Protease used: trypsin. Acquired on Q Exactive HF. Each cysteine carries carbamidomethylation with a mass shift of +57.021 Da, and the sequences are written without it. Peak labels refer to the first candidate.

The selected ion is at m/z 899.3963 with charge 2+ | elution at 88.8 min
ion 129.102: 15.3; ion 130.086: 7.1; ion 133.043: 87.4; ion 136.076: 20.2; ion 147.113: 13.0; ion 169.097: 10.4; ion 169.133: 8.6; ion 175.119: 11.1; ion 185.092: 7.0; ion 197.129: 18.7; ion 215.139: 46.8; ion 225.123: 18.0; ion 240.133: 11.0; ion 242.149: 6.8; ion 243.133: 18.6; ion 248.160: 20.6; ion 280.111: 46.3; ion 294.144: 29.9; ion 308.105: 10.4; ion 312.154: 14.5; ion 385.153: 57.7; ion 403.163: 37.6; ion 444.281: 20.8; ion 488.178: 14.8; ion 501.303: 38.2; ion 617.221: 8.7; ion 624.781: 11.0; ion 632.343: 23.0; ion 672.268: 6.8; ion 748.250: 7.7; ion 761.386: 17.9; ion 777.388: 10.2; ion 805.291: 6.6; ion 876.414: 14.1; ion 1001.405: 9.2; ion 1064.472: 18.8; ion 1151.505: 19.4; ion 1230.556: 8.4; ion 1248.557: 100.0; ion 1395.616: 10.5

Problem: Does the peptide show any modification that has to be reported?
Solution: No, nothing to report.

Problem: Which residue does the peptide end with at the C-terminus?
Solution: Lysine, i.e. K.

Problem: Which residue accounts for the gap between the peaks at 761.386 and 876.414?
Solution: The separation is 115.028, consistent with aspartate (D) at residue mass 115.027.

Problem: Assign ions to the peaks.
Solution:
m/z 129.102: y1-H2O
m/z 130.086: y1-NH3
m/z 133.043: Imm-C(cam)
m/z 147.113: y1
m/z 169.133: internal PV-CO
m/z 185.092: internal PS
m/z 197.129: internal PV
m/z 215.139: a2
m/z 225.123: b2-H2O
m/z 243.133: b2
m/z 248.160: y2
m/z 280.111: internal CF-CO
m/z 308.105: internal CF
m/z 385.153: b3-H2O
m/z 403.163: b3
m/z 444.281: y4
m/z 488.178: internal PSGMD
m/z 501.303: y5
m/z 617.221: internal PSGMDE
m/z 624.781: y12^2+
m/z 632.343: y6
m/z 761.386: y7
m/z 876.414: y8
m/z 1064.472: y10
m/z 1151.505: y11
m/z 1230.556: y12-H2O
m/z 1248.557: y12
m/z 1395.616: y13

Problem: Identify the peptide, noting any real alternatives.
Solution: EICFPSGMDEMGPVTK
Confidence in the match: high
Alternative assignments: nothing close

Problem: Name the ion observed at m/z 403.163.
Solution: The ion b3 gives the peak at m/z 403.163; it corresponds to the first 3 residues (EIC), charge 1+.

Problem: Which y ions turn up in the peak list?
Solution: y1, y2, y4, y5, y6, y7, y8, y10, y11, y12 and y13.